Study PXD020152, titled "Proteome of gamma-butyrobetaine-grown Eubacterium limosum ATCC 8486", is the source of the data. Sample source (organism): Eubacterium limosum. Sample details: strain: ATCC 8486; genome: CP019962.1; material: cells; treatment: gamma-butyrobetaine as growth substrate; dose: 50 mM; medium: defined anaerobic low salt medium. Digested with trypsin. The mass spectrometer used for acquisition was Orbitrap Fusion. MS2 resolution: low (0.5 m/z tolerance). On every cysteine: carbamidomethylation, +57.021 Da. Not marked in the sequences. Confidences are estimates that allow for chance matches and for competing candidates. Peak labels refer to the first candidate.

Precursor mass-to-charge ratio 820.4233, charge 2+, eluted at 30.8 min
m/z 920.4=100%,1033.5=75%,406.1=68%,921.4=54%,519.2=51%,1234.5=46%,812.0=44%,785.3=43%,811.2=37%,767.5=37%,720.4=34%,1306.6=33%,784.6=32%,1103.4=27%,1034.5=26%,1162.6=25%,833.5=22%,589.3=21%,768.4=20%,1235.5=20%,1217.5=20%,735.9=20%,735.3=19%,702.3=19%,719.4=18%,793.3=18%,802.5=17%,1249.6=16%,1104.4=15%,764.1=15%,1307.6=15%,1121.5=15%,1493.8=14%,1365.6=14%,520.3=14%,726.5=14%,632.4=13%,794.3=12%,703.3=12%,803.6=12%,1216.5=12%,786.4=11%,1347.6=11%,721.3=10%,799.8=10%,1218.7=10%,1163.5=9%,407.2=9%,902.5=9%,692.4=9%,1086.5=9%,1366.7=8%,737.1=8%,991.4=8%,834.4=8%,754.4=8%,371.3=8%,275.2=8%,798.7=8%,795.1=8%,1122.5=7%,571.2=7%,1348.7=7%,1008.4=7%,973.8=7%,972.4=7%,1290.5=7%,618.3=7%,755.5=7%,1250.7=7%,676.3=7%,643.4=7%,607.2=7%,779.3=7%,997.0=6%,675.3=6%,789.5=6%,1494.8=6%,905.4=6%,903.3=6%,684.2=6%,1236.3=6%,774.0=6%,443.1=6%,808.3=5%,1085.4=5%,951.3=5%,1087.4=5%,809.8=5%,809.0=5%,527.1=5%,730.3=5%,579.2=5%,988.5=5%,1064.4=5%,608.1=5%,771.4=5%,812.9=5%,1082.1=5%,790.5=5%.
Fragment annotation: 275.2 (y2), 406.1 (y3), 407.2 (y3+i), 519.2 (y4), 520.3 (y4+i), 579.2 (a6), 589.3 (b6-H2O), 607.2 (b6), 632.4 (y5), 692.4 (a7), 702.3 (b7-H2O or y6-NH3), 719.4 (y6), 720.4 (b7), 721.3 (b7+i), 735.3 (y13^2), 764.1 (y14^2), 811.2 (precursor-H2O^2), 833.5 (y7), 834.4 (y7+i), 902.5 (y8-H2O), 920.4 (y8), 991.4 (b10-NH3), 1008.4 (b10), 1033.5 (y9), 1034.5 (y9+i), 1121.5 (b11), 1122.5 (b11+i), 1162.6 (y10), 1163.5 (y10+i), 1217.5 (b12-NH3), 1218.7 (b12-NH3+i), 1234.5 (b12), 1235.5 (b12+i), 1249.6 (y11), 1250.7 (y11+i), 1306.6 (y12), 1307.6 (y12+i), 1347.6 (b13-H2O), 1365.6 (b13), 1366.7 (b13+i), 1493.8 (b14), 1494.8 (b14+i)
Sequence: IGYGSEISNSIIMQK [99%]
Molecular formula: C71H118N18O24S
Theoretical neutral mass: 1638.8287 Da
Error: +2.0 ppm
Backbone bonds with an ion: 14 of 14
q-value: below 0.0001
Species: Eubacterium limosum
Measured neutral mass: 1638.832 Da